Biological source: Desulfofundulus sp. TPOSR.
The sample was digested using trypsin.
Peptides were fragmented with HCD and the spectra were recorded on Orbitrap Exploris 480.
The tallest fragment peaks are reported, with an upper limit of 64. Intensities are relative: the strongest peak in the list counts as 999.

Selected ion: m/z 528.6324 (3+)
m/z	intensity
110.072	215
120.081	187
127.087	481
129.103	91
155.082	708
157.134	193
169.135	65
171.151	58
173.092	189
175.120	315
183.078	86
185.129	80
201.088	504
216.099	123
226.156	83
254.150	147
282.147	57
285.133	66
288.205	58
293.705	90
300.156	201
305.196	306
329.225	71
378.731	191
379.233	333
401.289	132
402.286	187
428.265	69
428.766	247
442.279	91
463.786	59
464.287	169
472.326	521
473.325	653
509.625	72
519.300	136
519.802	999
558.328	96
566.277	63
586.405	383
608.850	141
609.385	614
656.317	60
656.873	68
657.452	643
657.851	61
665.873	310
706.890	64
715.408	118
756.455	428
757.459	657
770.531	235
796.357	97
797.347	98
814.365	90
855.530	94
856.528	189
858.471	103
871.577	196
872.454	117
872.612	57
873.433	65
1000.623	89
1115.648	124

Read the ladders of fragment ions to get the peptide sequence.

Converting the precursor at m/z 528.6324 (3+) to neutral mass gives 1582.875 Da.

y ions: C-terminus first, starting mass water plus a proton (19.018):
y1 175.120: +156.102 = R
y3 402.286: +227.166 = possibly K + V (order not shown)
y4 473.325: +71.039 = A
y5 586.405: +113.080 = L/I
y6 657.452: +71.047 = A
y7 770.531: +113.079 = L/I
y8 871.577: +101.046 = T
y9 1000.623: +129.046 = E
y10 1115.648: +115.025 = a gap consistent with D
Between the last y ion and the whole peptide (MH+): 468.23 = a stretch that the mass alone does not identify

Start at 1.007 (a proton) and follow the b series from the N-terminus:
b2 155.082: +154.075 = possibly G + P (order not shown)
b3 254.150: +99.068 = V
b? 814.365: +560.215 = a stretch that the mass alone does not identify

Across the two ladders, b 254.150 to the complement of y 1115.648: 215.09 = possibly N + T, or Q + S (order not shown)

That gives <154.075>V<215.09><115.025>ETLALA<227.166>R; these steps do not settle the rest. Leu and Ile weigh the same, so both are written L.

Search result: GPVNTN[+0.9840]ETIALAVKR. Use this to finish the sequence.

GP weighs 154.074, for the gap of 154.075.
NT weighs 215.091, for the gap of 215.09.
N[+0.9840] weighs 115.027, for the gap of 115.025.
VK weighs 227.163, for the gap of 227.166.
The whole peptide comes to 1582.868 Da, against 1582.875 measured.

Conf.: secure, 99%
Interpreted peaks:
b2: 155.082
y4: 473.325
y6: 657.452
a2: 127.087
y5: 586.405
y1: 175.120
y12^2: 665.873
y7: 770.531
y8: 871.577
int(IA-CO): 157.134
y3: 402.286
b3: 254.150
y11^2: 608.850
y10: 1115.648
int(NT): 216.099
y13^2: 715.408
b8-NH3: 797.347
b8-H2O: 796.357
y10^2: 558.328
y5^2: 293.705
b8: 814.365
y9: 1000.623
a3: 226.156
int(IA): 185.129
y14^3: 509.625
y6^2: 329.225
y12-H2O^2: 656.873
y13-NH3^2: 706.890